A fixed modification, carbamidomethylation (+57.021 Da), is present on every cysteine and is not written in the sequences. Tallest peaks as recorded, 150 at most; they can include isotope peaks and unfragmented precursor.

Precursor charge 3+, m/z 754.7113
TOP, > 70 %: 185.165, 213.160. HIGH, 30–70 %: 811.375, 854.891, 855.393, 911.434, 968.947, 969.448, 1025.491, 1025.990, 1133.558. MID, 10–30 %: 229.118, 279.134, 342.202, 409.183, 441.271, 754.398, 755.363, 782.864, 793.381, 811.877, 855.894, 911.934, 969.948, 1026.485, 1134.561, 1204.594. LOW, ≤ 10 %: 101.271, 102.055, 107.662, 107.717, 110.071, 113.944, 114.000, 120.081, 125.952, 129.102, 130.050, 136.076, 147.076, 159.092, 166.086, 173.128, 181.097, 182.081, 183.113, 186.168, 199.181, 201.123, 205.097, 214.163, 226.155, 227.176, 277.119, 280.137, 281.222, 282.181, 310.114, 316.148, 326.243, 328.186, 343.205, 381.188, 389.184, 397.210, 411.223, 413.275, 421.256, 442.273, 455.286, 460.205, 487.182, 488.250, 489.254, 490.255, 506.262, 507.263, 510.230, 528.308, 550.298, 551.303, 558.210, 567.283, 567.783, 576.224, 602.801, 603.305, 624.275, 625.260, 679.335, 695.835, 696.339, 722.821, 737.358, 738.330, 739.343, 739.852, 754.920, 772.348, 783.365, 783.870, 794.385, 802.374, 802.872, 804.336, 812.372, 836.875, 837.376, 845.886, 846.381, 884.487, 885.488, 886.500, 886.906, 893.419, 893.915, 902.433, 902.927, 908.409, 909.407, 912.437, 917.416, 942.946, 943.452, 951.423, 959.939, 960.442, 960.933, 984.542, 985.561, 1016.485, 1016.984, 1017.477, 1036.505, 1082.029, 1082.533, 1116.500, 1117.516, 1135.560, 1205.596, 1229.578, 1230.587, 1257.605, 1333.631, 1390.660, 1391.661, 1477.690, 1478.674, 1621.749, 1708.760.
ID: VIIDLSGSSGEAPKDNEERVF [almost certain, 99%]
Mods: none
Chemical formula: C97H156N26O36
Theoretical neutral mass: 2261.1176 Da
Backbone bonds with an ion: 19 of 20
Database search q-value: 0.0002
Source protein: Protein kinase C epsilon type (PRKCE, Q02156)
Precursor neutral mass: 2261.112 Da
Assignments:
- 185.165: a2
- 213.160: b2
- 854.891: y16(2+)
- 1025.990: y19(2+) 13C
- 1025.491: y19(2+)
- 968.947: y18(2+)
- 855.393: y16(2+) 13C
- 969.448: y18(2+) 13C
- 1133.558: y9
- 811.375: y15(2+)
- 911.434: y17(2+)
- 911.934: y17(2+) 13C
- 811.877: y15(2+) 13C
- 1026.485: y19(2+) 13C2
- 441.271: b4
- 1134.561: y9 13C
- 229.118: int(ID)
- 342.202: int(IID)
- 969.948: y18(2+) 13C2
- 1204.594: y10
- 793.381: y6
- 855.894: y16(2+) 13C2
- 782.864: y14(2+)
- 550.298: y4
- 201.123: int(LS)
- 739.343: y13(2+)
- 567.283: y9(2+)
- 912.437: y17(2+) 13C2
- 908.409: y7
- 1016.984: y19-18(2+) 13C
- 1205.596: y10 13C
- 846.381: y16-17(2+)
- 186.168: a2 13C
- 695.835: y12(2+)
- 1016.485: y19-18(2+)
- 960.442: y18-17(2+)
- 120.081: immonium F
- 739.852: y13(2+) 13C
- 214.163: b2 13C
- 602.801: y10(2+)
- 783.365: y14(2+) 13C
- 421.256: y3
- 812.372: y15(2+) 13C2
- 1390.660: y12
- 959.939: y18-18(2+)
- 1477.690: y13
- 326.243: b3
- 226.155: int(PK)
- 567.783: y9(2+) 13C
- 902.927: y17-18(2+) 13C
- 199.181: int(II-28)
- 845.886: y16-18(2+)
- 1082.029: y20(2+)
- 902.433: y17-18(2+)
- 442.273: b4 13C
- 316.148: int(DLS)
- 1391.661: y12 13C
- 794.385: y6 13C
- 1621.749: y15
- 696.339: y12(2+) 13C
- 1333.631: y11
- 166.086: y1
- 227.176: int(II)
- 1135.560: y9 13C2
- 1082.533: y20(2+) 13C
- 455.286: int(IIDL)
- 802.872: y15-18(2+) 13C
- 679.335: y5
- 1036.505: y8
- 909.407: y7 13C
- 413.275: a4
- 173.128: int(LS-28)
- 802.374: y15-18(2+)
- 183.113: int(LS-18)
- 102.055: immonium E
- 551.303: y4 13C
- 603.305: y10(2+) 13C
- 783.870: y14(2+) 13C2
- 343.205: int(IID) 13C

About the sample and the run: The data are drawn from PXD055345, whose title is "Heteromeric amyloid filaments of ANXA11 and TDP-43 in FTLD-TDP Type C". The biological source of the sample is Homo sapiens. Recorded for this sample: material: prefrontal cortex, sarkosyl-insoluble filament extract; clinical group: FTLD-TDP type C; extract: sarkosyl-insoluble, chymotrypsin digest; fraction: 3. Protease: chymotrypsin. The instrument in this experiment was Q Exactive Plus; ions were fragmented by HCD.